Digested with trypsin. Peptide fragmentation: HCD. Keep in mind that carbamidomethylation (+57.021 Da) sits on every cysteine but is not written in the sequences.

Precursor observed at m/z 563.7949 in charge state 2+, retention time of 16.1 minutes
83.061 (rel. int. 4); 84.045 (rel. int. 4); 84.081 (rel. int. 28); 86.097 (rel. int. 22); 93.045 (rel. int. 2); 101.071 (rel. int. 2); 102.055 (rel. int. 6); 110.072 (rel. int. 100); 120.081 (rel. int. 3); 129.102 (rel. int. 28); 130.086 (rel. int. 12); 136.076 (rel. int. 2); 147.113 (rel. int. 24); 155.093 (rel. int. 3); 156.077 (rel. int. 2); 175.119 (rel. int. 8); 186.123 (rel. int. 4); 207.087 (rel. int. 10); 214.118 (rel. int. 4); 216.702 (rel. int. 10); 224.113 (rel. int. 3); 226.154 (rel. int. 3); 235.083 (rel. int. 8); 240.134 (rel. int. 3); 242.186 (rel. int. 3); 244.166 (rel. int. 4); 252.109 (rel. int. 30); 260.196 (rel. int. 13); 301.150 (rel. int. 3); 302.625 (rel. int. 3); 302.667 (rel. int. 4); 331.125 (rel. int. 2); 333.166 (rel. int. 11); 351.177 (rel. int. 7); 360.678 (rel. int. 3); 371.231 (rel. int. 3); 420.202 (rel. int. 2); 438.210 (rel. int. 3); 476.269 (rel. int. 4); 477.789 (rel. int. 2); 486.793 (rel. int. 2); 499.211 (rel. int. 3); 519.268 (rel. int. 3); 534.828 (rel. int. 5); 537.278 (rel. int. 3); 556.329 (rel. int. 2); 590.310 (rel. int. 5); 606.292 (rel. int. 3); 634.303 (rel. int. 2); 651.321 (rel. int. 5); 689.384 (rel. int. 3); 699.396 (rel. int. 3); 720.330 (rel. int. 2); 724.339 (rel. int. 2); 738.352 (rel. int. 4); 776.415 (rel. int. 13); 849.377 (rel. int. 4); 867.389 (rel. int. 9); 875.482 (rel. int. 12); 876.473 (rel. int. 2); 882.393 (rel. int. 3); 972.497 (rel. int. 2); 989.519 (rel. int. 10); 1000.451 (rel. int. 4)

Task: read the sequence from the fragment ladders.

The precursor m/z of 563.7949 at charge 2+ translates to a neutral mass of 1125.575 Da.

y ladder from the C-terminus, baseline water + proton = 19.018:
y1 147.113: +128.095 = K
y2 260.196: +113.083 = L/I
y4 476.269: +216.073 = a gap, perhaps D + T, or E + S
y5 590.310: +114.041 = N
y6 689.384: +99.074 = V
y7 776.415: +87.031 = S
y8 875.482: +99.067 = V
y9 989.519: +114.037 = N
Last y -> MH+ (whole peptide): 137.06 = H

b series, reading in from the N-terminus, initial value a proton (1.007):
b2 252.109: +251.102 = a gap, perhaps H + N
b3 351.177: +99.068 = V
b4 438.210: +87.033 = S
b5 537.278: +99.068 = V
b6 651.321: +114.043 = N
b7 738.352: +87.031 = S
b8 867.389: +129.037 = E
Gap from the last b ion to MH+ - H2O: 241.18 = a gap, perhaps K + L/I

The matched sequence, HNVSVNSEIK, has a theoretical mass of 1125.578 Da. Telling L from I takes more than these masses.

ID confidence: confident
Matched peaks: 84.045 (imm. E-H2O); 84.081 (imm. K-NH3); 86.097 (imm. L/I); 102.055 (imm. E); 110.072 (imm. H); 129.102 (y1-H2O); 130.086 (y1-NH3); 147.113 (y1); 186.123 (internal NV-CO); 214.118 (internal NV); 224.113 (a2); 235.083 (b2-NH3); 242.186 (y2-H2O); 252.109 (b2); 260.196 (y2); 301.150 (internal NVS); 331.125 (internal NSE); 333.166 (b3-H2O); 351.177 (b3); 360.678 (b7-H2O^2); 371.231 (y3-H2O); 420.202 (b4-H2O); 438.210 (b4); 476.269 (y4); 519.268 (b5-H2O); 537.278 (b5); 590.310 (y5); 651.321 (b6); 689.384 (y6); 738.352 (b7); 776.415 (y7); 849.377 (b8-H2O); 867.389 (b8); 875.482 (y8); 972.497 (y9-NH3); 989.519 (y9)